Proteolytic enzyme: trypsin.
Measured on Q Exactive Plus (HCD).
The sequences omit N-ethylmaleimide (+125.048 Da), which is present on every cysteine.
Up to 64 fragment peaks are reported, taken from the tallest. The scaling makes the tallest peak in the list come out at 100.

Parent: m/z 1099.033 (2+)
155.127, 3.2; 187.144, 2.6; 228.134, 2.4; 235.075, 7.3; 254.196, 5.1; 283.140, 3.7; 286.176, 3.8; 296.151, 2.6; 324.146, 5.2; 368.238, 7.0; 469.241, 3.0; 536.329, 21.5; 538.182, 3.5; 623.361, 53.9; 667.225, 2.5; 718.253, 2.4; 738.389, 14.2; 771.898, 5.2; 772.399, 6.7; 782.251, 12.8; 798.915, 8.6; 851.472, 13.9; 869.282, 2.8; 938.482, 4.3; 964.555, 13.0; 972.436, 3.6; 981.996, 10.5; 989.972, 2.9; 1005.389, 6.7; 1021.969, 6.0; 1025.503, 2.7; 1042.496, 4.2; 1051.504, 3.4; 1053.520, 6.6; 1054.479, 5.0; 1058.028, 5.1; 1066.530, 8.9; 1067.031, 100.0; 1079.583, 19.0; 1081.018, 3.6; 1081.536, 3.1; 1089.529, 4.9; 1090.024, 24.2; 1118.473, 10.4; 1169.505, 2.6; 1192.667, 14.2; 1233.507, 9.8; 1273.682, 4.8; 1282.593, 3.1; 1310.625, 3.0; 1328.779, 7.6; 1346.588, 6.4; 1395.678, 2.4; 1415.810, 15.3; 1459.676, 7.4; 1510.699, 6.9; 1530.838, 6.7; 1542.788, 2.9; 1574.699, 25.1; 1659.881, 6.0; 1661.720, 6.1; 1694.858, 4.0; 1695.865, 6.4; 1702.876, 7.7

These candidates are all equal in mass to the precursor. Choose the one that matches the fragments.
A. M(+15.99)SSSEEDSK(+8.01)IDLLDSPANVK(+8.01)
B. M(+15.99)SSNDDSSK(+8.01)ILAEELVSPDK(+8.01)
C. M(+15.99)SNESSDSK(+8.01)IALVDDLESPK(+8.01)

Which one? A, M(+15.99)SSSEEDSK(+8.01)IDLLDSPANVK(+8.01). b and y ions with a match: 31 for A, 6 for B and 5 for C.

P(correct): 99%
What each peak is: 155.127 (y1), 254.196 (y2), 368.238 (y3), 536.329 (y5), 623.361 (y6), 738.389 (y7), 851.472 (y8), 964.555 (y9), 1079.583 (y10), 1192.667 (y11), 1328.779 (y12), 1415.810 (y13), 1530.838 (y14), 1659.881 (y15), 938.482 (y17^2), 981.996 (y18^2), 1025.503 (y19^2), 235.075 (b2), 538.182 (b5), 667.225 (b6), 782.251 (b7), 869.282 (b8), 1005.389 (b9), 1118.473 (b10), 1233.507 (b11), 1346.588 (b12), 1459.676 (b13), 1574.699 (b14), 1661.720 (b15), 972.436 (b18^2), 1021.969 (b19^2), 718.253 (b7-CH4SO), 1054.479 (b10-CH4SO), 1169.505 (b11-CH4SO), 1282.593 (b12-CH4SO), 1395.678 (b13-CH4SO), 1510.699 (b14-CH4SO), 1067.031 (parent-CH4SO^2), 1090.024 (parent-H2O^2), 283.140 (int. PAN)